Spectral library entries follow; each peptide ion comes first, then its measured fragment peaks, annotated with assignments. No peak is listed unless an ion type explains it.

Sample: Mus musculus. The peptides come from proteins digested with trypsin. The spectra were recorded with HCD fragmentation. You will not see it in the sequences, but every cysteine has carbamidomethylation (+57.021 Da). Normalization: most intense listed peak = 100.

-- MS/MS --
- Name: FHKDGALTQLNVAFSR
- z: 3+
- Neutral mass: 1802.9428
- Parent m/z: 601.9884
m/z  abundance  label
101.071  13  Q immonium
110.072  16  H immonium
120.081  25  F immonium
175.119  17  y1
212.103  9  internal TQ-H2O
228.134  9  internal LN
230.114  8  internal TQ
257.139  10  a2
262.151  3  y2
285.134  36  b2
385.204  3  b7²⁺
409.219  19  y3
413.230  3  b3
458.752  3  y8-H2O²⁺
480.256  71  y4
490.749  3  b9-H2O²⁺
491.247  8  b9-NH3²⁺
499.757  4  b9²⁺
579.324  34  y5
628.324  4  a6
656.312  10  b6
676.341  9  y6-NH3
693.367  100  y6
741.402  3  a7
769.399  12  b7
806.450  50  y7
852.436  4  b8-H2O
870.449  8  b8
917.484  10  y8-NH3
934.511  17  y8
998.500  7  b9
1035.556  4  y9
Assignment confidence: confident, 99%